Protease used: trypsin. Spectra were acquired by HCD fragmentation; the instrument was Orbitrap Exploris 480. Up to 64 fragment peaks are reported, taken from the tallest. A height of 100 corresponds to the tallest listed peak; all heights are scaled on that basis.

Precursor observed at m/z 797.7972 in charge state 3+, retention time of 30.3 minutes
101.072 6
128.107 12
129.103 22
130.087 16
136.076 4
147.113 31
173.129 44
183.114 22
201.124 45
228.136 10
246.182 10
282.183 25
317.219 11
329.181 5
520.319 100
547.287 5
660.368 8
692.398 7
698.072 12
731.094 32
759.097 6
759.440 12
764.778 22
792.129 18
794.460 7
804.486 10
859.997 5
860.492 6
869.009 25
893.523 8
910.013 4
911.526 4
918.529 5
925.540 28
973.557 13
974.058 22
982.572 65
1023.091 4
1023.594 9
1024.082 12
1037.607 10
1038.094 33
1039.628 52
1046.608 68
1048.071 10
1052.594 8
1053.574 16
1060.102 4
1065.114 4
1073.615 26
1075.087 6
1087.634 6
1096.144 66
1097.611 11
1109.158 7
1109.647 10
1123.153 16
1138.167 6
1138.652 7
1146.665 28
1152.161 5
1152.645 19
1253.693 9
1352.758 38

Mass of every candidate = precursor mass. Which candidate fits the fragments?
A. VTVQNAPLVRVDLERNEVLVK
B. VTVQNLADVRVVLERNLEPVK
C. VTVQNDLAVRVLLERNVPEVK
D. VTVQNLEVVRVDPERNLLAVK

D = VTVQNLEVVRVDPERNLLAVK. Totals of matched b and y ions: 10 for A, 12 for B, 10 for C and 18 for D.

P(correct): 99%
Fragment matches: 101.07: imm(Q), 129.10: y1-H2O, 130.09: y1-NH3, 147.11: y1, 173.13: a2, 183.11: b2-H2O, 201.12: b2, 228.14: VQ internal, 246.18: y2, 282.18: b3-H2O, 317.22: y3, 329.18: TVQ internal, 520.32: y9 2+, 698.07: y18 3+, 731.09: y19 3+, 764.78: y20 3+, 792.13: precursor-NH3 3+, 804.49: y14 2+, 860.00: y15-H2O 2+, 860.49: y15-NH3 2+, 869.01: y15 2+, 925.54: y16 2+, 973.56: y17-H2O 2+, 974.06: y17-NH3 2+, 982.57: b9, 1037.61: y18-H2O 2+, 1038.09: b18 2+, 1039.63: y9, 1046.61: y18 2+, 1073.62: b19 2+, 1087.63: y19-NH3 2+, 1096.14: y19 2+, 1123.15: b20 2+, 1138.65: b10, 1146.67: y20 2+, 1352.76: b12